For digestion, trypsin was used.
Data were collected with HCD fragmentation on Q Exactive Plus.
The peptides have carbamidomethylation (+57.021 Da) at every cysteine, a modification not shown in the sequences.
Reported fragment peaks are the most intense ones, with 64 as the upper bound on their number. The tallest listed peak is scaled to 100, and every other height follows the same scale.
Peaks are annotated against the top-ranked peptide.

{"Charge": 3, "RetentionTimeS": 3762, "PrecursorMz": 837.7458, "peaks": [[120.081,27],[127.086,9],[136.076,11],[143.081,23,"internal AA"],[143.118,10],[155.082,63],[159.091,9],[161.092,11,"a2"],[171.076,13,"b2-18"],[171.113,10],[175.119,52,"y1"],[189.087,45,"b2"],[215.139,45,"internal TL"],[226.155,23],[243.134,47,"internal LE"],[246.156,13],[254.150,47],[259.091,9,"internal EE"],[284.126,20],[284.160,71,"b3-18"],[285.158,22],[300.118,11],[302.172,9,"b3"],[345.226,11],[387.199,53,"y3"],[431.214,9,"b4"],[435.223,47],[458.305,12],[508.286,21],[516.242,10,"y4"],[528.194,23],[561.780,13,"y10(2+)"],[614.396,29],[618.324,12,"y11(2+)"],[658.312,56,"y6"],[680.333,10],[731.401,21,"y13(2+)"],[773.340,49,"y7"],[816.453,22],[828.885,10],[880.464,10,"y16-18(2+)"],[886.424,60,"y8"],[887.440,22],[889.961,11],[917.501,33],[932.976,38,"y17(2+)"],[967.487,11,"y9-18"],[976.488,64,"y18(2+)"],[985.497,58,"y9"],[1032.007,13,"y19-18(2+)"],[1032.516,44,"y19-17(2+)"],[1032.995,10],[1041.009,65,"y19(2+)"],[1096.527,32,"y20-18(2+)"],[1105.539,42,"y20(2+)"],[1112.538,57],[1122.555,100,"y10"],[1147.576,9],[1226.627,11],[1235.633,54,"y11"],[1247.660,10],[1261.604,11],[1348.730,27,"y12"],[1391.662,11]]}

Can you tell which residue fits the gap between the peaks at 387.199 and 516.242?
Gap 129.043: glutamate (E), residue mass 129.043.

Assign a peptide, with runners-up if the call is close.
STLEESSNSDLLLHVIDAAEPDR (prob. 0.99)

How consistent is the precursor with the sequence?
The theoretical m/z is 837.7452, which gives an error of +0.8 ppm.

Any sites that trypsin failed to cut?
No.

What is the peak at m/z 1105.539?
At m/z 1105.539: y20(2+), corresponding to the last 20 residues (EESSNSDLLLHVIDAAEPDR), charge 2+.

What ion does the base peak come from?
It is y10 at m/z 1122.555: the last 10 residues (HVIDAAEPDR), charge 1+.